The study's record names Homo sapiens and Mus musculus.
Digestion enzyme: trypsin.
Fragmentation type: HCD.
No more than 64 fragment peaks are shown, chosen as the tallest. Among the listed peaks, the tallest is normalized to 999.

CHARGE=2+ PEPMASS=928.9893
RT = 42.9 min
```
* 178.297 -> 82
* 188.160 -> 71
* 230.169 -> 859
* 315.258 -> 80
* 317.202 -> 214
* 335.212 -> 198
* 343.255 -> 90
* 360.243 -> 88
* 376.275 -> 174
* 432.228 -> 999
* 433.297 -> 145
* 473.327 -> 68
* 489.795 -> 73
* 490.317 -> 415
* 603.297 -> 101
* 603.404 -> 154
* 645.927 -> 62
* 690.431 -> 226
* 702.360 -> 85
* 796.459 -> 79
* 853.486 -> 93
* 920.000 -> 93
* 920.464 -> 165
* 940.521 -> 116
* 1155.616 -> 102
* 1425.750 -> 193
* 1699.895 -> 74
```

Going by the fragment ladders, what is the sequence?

Charge 2+ and m/z 928.9893 put the neutral mass of the precursor at 1855.964 Da.

Start at 19.018 (water plus a proton) and follow the y series from the C-terminus:
y1 376.275: +357.257 = K(+229.16)
y2 433.297: +57.022 = G
y3 490.317: +57.020 = G
y4 603.404: +113.087 = L/I
y5 690.431: +87.027 = S
y6 853.486: +163.055 = Y
y7 940.521: +87.035 = S
y9 1155.616: +215.095 = maybe N + T, or Q + S; order not shown
y? 1425.750: +270.134 = maybe N + R; order not shown
Gap between the last y ion and the whole peptide (MH+): 431.22 = maybe A + M, or D + S, after taking off the terminal +229.16; order not shown

Start at 1.007 (a proton) and follow the b series from the N-terminus:
b1 317.202: +316.195 = S with the terminal +229.16
b2 432.228: +115.026 = possibly D
b4 603.297: +171.069 = maybe G + N; order not shown
b5 702.360: +99.063 = V

These steps get as far as (tmt)-S[gap 115.026][gap 171.069]V[gap 215.095]SYSLGGK(tmt), leaving the gaps open. L is written for L/I.

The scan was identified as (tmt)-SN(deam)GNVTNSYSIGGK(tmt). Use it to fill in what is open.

115.026 Da is N(deam), whose residues add up to 115.027.
171.069 Da is GN, whose residues add up to 171.064.
215.095 Da is TN, whose residues add up to 215.091.
Its calculated mass is 1855.968 Da, and the precursor gives 1855.964.

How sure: almost certain, 99%
Explained peaks: {"230.17": "whole tag", "317.20": "b1+", "376.28": "y1+", "432.23": "b2+", "433.30": "y2+", "490.32": "y3+", "603.30": "b4+", "603.40": "y4+", "690.43": "y5+", "702.36": "b5+", "853.49": "y6+", "940.52": "y7+", "1155.62": "y9+", "1425.75": "y12+"}